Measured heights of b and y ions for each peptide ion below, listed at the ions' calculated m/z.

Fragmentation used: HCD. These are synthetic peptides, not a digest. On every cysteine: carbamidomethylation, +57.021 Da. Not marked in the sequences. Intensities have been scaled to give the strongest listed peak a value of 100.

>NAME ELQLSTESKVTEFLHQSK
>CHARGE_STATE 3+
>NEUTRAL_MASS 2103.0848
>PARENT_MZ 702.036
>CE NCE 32
"mz","Abundance %","ion"
"147.113","5","y1"
"234.145","11","y2"
"243.134","15","b2"
"306.677","1","y5 2+"
"362.203","20","y3"
"371.193","31","b3"
"380.211","2","y6 2+"
"484.277","2","b4"
"495.256","5","y8 2+"
"499.262","31","y4"
"544.790","2","y9 2+"
"608.838","5","y10 2+"
"612.346","16","y5"
"652.354","17","y11 2+"
"716.875","11","y12 2+"
"759.415","26","y6"
"767.399","29","y13 2+"
"803.422","4","b14 2+"
"810.915","100","y14 2+"
"867.457","72","y15 2+"
"888.457","16","y7"
"931.486","29","y16 2+"
"989.505","37","y8"
"1088.573","20","y9"
"1216.668","6","y10"
"1303.700","5","y11"

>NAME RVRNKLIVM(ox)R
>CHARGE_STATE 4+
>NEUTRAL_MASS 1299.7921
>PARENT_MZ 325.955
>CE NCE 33
"mz","Abundance %","ion"
"175.119","38","y1"
"206.643","1","b3 2+"
"211.115","1","y3 2+"
"256.177","2","b2"
"256.505","7","b6 3+"
"263.664","14","b4 2+"
"322.154","19","y2"
"327.222","8","b8 3+"
"327.712","100","b5 2+"
"384.254","24","b6 2+"
"412.278","3","b3"
"421.223","21","y3"
"440.796","9","b7 2+"
"526.321","7","b4"
"534.307","4","y4"
"654.416","6","b5"
"767.500","2","b6"

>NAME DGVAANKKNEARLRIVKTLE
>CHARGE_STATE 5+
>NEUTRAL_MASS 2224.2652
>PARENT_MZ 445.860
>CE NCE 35
"mz","Abundance %","ion"
"148.060","100","y1"
"173.056","28","b2"
"261.145","14","y2"
"272.124","9","b3"
"400.259","45","y10 3+"
"481.288","9","y12 3+"
"523.986","21","y13 3+"
"566.684","16","y14 3+"
"599.885","5","y10 2+"
"604.699","29","y15 3+"
"628.378","28","y16 3+"
"652.057","36","y17 3+"
"655.717","3","b18 3+"
"721.428","3","y12 2+"
"785.475","9","y13 2+"
"906.544","2","y15 2+"

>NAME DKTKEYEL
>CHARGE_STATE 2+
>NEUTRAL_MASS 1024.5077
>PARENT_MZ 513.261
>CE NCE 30
"mz","Abundance %","ion"
"132.102","73","y1"
"244.129","47","b2"
"261.145","11","y2"
"341.176","7","y5 2+"
"345.177","18","b3"
"383.193","8","b6 2+"
"424.208","9","y3"
"447.714","63","b7 2+"
"455.748","52","y7 2+"
"473.272","8","b4"
"602.314","21","b5"
"681.345","22","y5"
"765.378","32","b6"
"782.393","100","y6"
"894.420","56","b7"

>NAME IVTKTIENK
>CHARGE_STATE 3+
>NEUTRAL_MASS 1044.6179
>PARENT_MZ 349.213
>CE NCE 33
"mz","Abundance %","ion"
"147.113","71","y1"
"213.160","8","b2"
"261.156","73","y2"
"390.198","51","y3"
"417.240","16","y7 2+"
"503.282","31","y4"
"604.330","100","y5"
"732.425","23","y6"
"833.473","18","y7"

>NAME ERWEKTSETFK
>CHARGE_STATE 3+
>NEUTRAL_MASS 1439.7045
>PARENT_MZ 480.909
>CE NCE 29
"mz","Abundance %","ion"
"147.113","40","y1"
"286.151","11","b2"
"294.181","20","y2"
"356.679","10","y6 2+"
"395.229","22","y3"
"415.711","31","b6 2+"
"420.727","14","y7 2+"
"459.227","6","b7 2+"
"472.230","11","b3"
"523.749","14","b8 2+"
"524.271","20","y4"
"574.273","19","b9 2+"
"601.273","82","b4"
"611.304","100","y5"
"647.807","20","b10 2+"
"712.351","94","y6"
"729.368","62","b5"
"840.446","8","y7"